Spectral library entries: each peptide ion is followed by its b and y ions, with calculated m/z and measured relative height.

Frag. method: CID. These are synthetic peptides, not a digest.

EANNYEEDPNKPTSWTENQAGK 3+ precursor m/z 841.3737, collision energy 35
275.1714 2 y3
323.6614 3 y6(2+)
403.2299 1 y4
429.1729 1 b4
467.2249 2 y8(2+)
510.7409 1 y9(2+)
517.2729 7 y5
592.2361 7 b5
609.7911 22 y11(2+)
646.3155 14 y6
652.7731 1 b11(2+)
673.8386 6 y12(2+)
721.2787 3 b6
730.8600 7 y13(2+)
747.3632 32 y7
751.8234 2 b13(2+)
779.3864 100 y14(2+)
795.3394 3 b14(2+)
850.3214 2 b7
888.3790 4 b15(2+)
901.4212 29 y16(2+)
933.4424 13 y8
938.9028 5 b16(2+)
965.3483 10 b8
965.9425 80 y17(2+)
1003.4241 3 b17(2+)
1020.4745 11 y9
1047.4741 31 y18(2+)
1104.4956 15 y19(2+)
1121.5222 4 y10
1124.4749 3 b19(2+)
1159.9934 5 b20(2+)
1161.5171 20 y20(2+)
1176.4440 3 b10
1188.5042 2 b21(2+)
1218.5750 28 y11
1304.5389 4 b11

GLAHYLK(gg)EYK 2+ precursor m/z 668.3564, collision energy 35
242.1499 2 b3
310.1761 27 y2
379.2088 15 b4
397.7240 18 y5(2+)
439.2187 9 y3
449.2507 2 b7(2+)
479.2556 1 y6(2+)
513.7720 9 b8(2+)
542.2722 26 b5
547.7851 100 y7(2+)
583.3036 59 y8(2+)
595.3036 12 b9(2+)
639.8457 20 y9(2+)
655.3562 23 b6
681.3566 20 y4
794.4407 39 y5
897.4941 14 b7
957.5040 66 y6
1026.5367 41 b8
1094.5629 15 y7
1165.6000 5 y8
1189.6000 23 b9

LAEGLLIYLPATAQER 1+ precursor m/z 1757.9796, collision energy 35
597.3607 1 b6
604.3049 1 y5
710.4447 2 b7
772.3948 7 y7
873.5081 5 b8
885.4789 5 y8
986.5921 2 b9
1048.5422 5 y9
1161.6262 6 y10
1274.7103 5 y11
1387.7944 4 y12
1444.8158 100 y13
1573.8584 8 y14
1583.8679 2 b15
1644.8955 3 y15

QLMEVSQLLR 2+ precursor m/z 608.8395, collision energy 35
242.1499 9 b2
288.2030 17 y2
373.1904 9 b3
401.2871 17 y3
488.2682 9 y8(2+)
502.2330 4 b4
529.3456 17 y4
601.3014 13 b5
616.3777 100 y5
715.4461 52 y6
844.4887 30 y7
975.5292 35 y8
1042.5602 4 b9

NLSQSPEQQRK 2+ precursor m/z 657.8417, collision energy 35
228.1343 15 b2
303.2139 9 y2
315.1663 6 b3
393.2169 3 y6(2+)
431.2725 9 y3
436.7329 6 y7(2+)
500.7621 9 y8(2+)
530.2569 15 b5
544.2782 100 y9(2+)
559.3311 21 y4
584.7889 6 b10(2+)
600.8202 24 y10(2+)
627.3097 3 b6
756.3522 6 b7
785.4265 71 y6
872.4584 59 y7
1000.5170 21 y8
1087.5491 32 y9
1168.5706 6 b10

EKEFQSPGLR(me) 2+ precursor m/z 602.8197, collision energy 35
189.1346 5 y1
258.1448 8 b2
359.2401 4 y3
387.1874 28 b3
456.2929 71 y4
474.2509 2 y8(2+)
534.2559 10 b4
538.2984 29 y9(2+)
543.3250 100 y5
662.3144 8 b5
671.3835 49 y6
749.3464 9 b6
818.4519 73 y7
947.4945 85 y8
1016.5048 5 b9

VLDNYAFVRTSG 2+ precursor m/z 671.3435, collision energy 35
213.1598 5 b2
264.1190 5 y3
328.1867 5 b3
420.2201 100 y4
442.2296 7 b4
519.2885 50 y5
539.7877 15 b9(2+)
565.2673 4 y10(2+)
590.3115 26 b10(2+)
605.2930 38 b5
621.8093 12 y11(2+)
633.8275 38 b11(2+)
666.3569 29 y6
676.3301 2 b6
737.3940 88 y7
823.3985 13 b7
900.4574 15 y8
922.4669 37 b8
1014.5003 13 y9
1078.5680 29 b9
1129.5272 33 y10
1179.6157 6 b10

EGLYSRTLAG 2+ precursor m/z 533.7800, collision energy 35
187.0713 10 b2
260.1605 2 y3
300.1554 14 b3
353.6796 1 b6(2+)
361.2082 4 y4
384.2060 10 y7(2+)
404.2034 4 b7(2+)
440.7480 11 y8(2+)
460.7455 40 b8(2+)
463.2187 12 b4
469.2587 6 y9(2+)
496.2640 100 b9(2+)
517.3093 21 y5
550.2507 1 b5
604.3413 71 y6
706.3519 6 b6
767.4046 59 y7
807.3995 6 b7
880.4887 4 y8
920.4836 40 b8

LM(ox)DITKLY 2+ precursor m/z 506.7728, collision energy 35
182.0812 50 y1
261.1267 16 b2
262.6576 6 y4(2+)
295.1652 23 y2
319.1996 1 y5(2+)
359.6938 5 b6(2+)
376.1537 18 b3
376.7131 4 y6(2+)
416.2359 32 b7(2+)
423.2602 13 y3
450.2308 23 y7(2+)
489.2378 44 b4
524.3079 26 y4
590.2854 14 b5
637.3920 14 y5
718.3804 33 b6
752.4189 100 y6
831.4645 78 b7
899.4543 6 y7

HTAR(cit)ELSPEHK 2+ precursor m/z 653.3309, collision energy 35
239.1139 41 b2
284.1717 35 y2
310.1510 6 b3
413.2143 2 y3
467.2361 5 b4
498.7591 2 y8(2+)
510.2671 64 y4
511.7487 3 b9(2+)
534.2776 2 y9(2+)
580.2782 70 b10(2+)
584.8015 31 y10(2+)
596.2787 18 b5
597.2991 43 y5
709.3628 17 b6
710.3832 32 y6
796.3948 30 b7
839.4258 100 y7
893.4476 1 b8
996.5109 10 y8
1022.4902 43 b9
1067.5480 52 y9
1159.5491 11 b10
1168.5957 8 y10

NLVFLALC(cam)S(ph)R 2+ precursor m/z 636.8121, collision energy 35
228.1343 15 b2
327.2027 50 b3
342.1173 5 y2
474.2711 18 b4
502.1479 62 y3
523.2487 10 y8(2+)
579.7907 13 y9(2+)
587.3552 100 b5
615.2320 40 y4
658.3923 17 b6
686.2692 50 y5
771.4763 20 b7
799.3532 29 y6
931.5070 6 b8
946.4216 93 y7
1045.4900 32 y8

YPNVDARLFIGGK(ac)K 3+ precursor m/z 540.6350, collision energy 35
261.1234 7 b2
375.1663 3 b3
402.7525 1 y7(2+)
408.7036 3 b7(2+)
431.2613 11 y4
465.2456 3 b8(2+)
474.2347 6 b4
480.8031 6 y8(2+)
516.3217 100 y9(2+)
544.3453 1 y5
573.8351 32 y10(2+)
589.2617 33 b5
595.3218 4 b10(2+)
623.3693 14 y11(2+)
680.3908 83 y12(2+)
691.4138 2 y6
728.9172 48 y13(2+)
737.3961 2 b13(2+)
804.4978 1 y7

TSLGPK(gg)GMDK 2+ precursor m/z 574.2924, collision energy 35
189.0870 3 b2
262.1397 3 y2
302.1711 1 b3
359.1925 4 b4
393.1802 2 y3
395.1998 9 y6(2+)
423.7105 18 y7(2+)
443.7262 1 b8(2+)
450.2017 19 y4
480.2526 100 y8(2+)
523.7686 13 y9(2+)
692.3396 2 y5
698.3832 9 b6
755.4046 1 b7
789.3923 32 y6
846.4138 61 y7
886.4451 4 b8
959.4979 12 y8
1001.4720 8 b9

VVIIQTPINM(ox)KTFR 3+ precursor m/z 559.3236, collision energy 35
199.1441 15 b2
312.2282 11 b3
425.3122 7 b4
511.7762 6 y8(2+)
626.3293 23 y10(2+)
627.3679 21 b11(2+)
654.4185 2 b6
682.8714 51 y11(2+)
739.4134 100 y12(2+)
788.9476 5 y13(2+)